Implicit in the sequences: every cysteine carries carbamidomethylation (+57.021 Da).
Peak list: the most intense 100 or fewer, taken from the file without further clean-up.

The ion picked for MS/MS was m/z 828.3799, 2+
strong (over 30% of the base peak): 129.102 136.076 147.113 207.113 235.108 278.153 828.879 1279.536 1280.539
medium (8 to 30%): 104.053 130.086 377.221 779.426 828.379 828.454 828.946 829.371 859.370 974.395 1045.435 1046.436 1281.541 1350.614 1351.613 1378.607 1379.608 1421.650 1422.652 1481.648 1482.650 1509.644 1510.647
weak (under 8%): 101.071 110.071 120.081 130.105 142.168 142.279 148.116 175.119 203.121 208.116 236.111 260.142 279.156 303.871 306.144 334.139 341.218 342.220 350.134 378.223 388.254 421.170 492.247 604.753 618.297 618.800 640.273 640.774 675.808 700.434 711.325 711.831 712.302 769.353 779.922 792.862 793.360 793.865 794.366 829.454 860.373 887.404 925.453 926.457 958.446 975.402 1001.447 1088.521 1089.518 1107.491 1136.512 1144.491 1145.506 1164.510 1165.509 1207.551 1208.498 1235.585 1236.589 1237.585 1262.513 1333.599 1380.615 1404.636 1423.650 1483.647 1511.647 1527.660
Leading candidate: AYADFYRNYDVMK
Probability correct: 0.99
Formula: C76H106N18O22S | Monoisotopic mass: 1654.7450 Da | Precursor error: +0.2 ppm | Share of listed intensity explained: 80% | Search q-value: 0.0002 | Protein: Cytochrome c oxidase subunit 6C (COX6C, P09669) | Protein positions: 48-60 | Organism: Homo sapiens | Observed mass: 1654.745 Da | Order not shown by the fragments: none
Matched peaks:
| m/z | ion |
|---|---|
| 147.113 | y1 |
| 278.153 | y2 |
| 377.221 | y3 |
| 492.247 | y4 |
| 769.353 | y6 |
| 925.453 | y7 |
| 1088.521 | y8 |
| 1235.585 | y9 |
| 618.297 | y9++ |
| 1350.614 | y10 |
| 675.808 | y10++ |
| 1421.650 | y11 |
| 711.325 | y11++ |
| 792.862 | y12++ |
| 235.108 | b2 |
| 306.144 | b3 |
| 421.170 | b4 |
| 887.404 | b7 |
| 1001.447 | b8 |
| 1164.510 | b9 |
| 1279.536 | b10 |
| 640.273 | b10++ |
| 1378.607 | b11 |
| 1509.644 | b12 |
| 129.102 | y1-H2O |
| 130.086 | y1-NH3 |
| 260.142 | y2-H2O |
| 1262.513 | b10-NH3 |
| 207.113 | a2 |
| 1136.512 | a9 |
| 1481.648 | a12 |
| 828.379 | p++ |
| 334.139 | internal ADF |
| 350.134 | internal YAD |
| 104.053 | immonium M |
| 120.081 | immonium F |
| 136.076 | immonium Y |
| 130.105 | y1-H2O isotope |
| 148.116 | y1 isotope |
| 208.116 | a2 isotope |
| 236.111 | b2 isotope |
| 279.156 | y2 isotope |
| 378.223 | y3 isotope |
| 618.800 | y9++ isotope |
| 640.774 | b10++ isotope |
| 711.831 | y11++ isotope |
| 793.360 | y12++ isotope |
| 828.879 | p++ isotope |
| 926.457 | y7 isotope |
| 1089.518 | y8 isotope |
| 1165.509 | b9 isotope |
| 1236.589 | y9 isotope |
| 1237.585 | y9 2nd isotope |
| 1280.539 | b10 isotope |
| 1281.541 | b10 2nd isotope |
| 1351.613 | y10 isotope |
| 1379.608 | b11 isotope |
| 1380.615 | b11 2nd isotope |
| 1422.652 | y11 isotope |
| 1423.650 | y11 2nd isotope |
| 1482.650 | a12 isotope |
| 1483.647 | a12 2nd isotope |
| 1510.647 | b12 isotope |
| 1511.647 | b12 2nd isotope |

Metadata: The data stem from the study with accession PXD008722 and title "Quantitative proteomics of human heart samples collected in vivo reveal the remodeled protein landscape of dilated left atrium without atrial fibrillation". Derived from Homo sapiens. Sample conditions: material: right atrium biopsy; clinical group: mitral valve regurgitation; fraction: 11. The proteins had been digested by trypsin. MS/MS on Q Exactive, fragmentation by HCD.